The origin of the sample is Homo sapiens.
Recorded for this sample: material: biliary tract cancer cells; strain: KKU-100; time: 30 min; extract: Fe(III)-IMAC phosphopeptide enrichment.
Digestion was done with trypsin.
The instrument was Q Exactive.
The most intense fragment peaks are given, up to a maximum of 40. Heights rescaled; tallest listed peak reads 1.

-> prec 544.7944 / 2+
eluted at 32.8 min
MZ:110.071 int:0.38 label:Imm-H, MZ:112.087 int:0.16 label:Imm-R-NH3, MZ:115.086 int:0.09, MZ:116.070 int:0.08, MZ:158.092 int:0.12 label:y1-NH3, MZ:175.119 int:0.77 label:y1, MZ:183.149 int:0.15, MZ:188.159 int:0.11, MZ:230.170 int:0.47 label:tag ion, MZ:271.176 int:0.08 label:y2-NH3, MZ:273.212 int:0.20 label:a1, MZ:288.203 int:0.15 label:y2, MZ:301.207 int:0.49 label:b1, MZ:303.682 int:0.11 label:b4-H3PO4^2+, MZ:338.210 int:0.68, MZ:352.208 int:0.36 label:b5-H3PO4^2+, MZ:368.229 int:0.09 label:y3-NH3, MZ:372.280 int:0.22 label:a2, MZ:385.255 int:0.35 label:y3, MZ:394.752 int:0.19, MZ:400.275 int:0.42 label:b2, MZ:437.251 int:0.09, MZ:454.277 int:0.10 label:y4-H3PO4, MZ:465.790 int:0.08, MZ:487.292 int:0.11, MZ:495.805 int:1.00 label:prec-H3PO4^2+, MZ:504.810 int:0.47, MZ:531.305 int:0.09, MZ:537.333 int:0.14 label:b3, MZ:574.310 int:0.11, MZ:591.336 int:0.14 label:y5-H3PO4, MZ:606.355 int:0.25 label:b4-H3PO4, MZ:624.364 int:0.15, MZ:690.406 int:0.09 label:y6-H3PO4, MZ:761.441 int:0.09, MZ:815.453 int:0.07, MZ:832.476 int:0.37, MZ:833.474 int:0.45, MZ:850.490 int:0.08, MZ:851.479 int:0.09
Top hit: (+229.16)-AVHS(+79.97)PIR
Est. probability: 99%
PTMs: a TMT 6/10/11-plex tag on the N-terminus and phosphorylation on S4
Calculated mass: 1087.5742 Da
Mass error: +0.0 ppm
Explained intensity: 63%
Bond coverage: 6 of 6
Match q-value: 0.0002
Taxon: Homo sapiens